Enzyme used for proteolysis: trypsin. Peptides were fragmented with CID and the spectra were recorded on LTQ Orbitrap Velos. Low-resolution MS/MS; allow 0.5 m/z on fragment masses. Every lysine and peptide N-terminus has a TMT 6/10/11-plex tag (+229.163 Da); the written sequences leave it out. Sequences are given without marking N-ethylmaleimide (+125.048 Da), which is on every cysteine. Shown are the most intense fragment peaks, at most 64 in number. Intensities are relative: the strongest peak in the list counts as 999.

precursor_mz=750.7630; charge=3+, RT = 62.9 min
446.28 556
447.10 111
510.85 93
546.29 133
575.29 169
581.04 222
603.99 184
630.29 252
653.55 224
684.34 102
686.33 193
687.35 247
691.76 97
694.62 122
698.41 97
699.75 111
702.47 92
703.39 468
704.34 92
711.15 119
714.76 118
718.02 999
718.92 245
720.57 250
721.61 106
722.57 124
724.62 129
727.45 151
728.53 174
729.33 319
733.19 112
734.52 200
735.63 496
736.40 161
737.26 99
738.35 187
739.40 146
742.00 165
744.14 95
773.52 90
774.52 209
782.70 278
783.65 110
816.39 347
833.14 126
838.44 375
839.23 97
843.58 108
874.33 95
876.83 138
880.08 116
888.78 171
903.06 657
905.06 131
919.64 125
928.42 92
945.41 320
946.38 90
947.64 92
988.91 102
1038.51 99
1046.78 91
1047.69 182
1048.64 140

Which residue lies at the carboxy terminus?
Arginine (R)

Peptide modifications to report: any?
Yes. What should be reported: formylation on S9.

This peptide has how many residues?
Number of residues: 18.

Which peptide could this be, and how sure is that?
LRPIPITAS[+27.9949]VEIQEPSSR - highly likely

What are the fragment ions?
446.28 = y4, 447.10 = y4 M+1, 510.85 = b7++, 575.29 = y5, 603.99 = b9++, 653.55 = b10++, 686.33 = y6-NH3, 703.39 = y6, 704.34 = y6 M+1, 718.02 = b11++, 774.52 = b12++, 816.39 = y7, 838.44 = b13++, 903.06 = b14++, 919.64 = b6, 928.42 = y8-NH3, 945.41 = y8, 946.38 = y8 M+1, 1038.51 = b17++

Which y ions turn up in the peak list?
y4, y5, y6, y7 and y8.

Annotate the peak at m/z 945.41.
The annotation at m/z 945.41 is y8, which stands for the last 8 residues (EIQEPSSR), charge 1+.

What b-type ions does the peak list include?
b6, b7, b9, b10, b11, b12, b13, b14 and b17.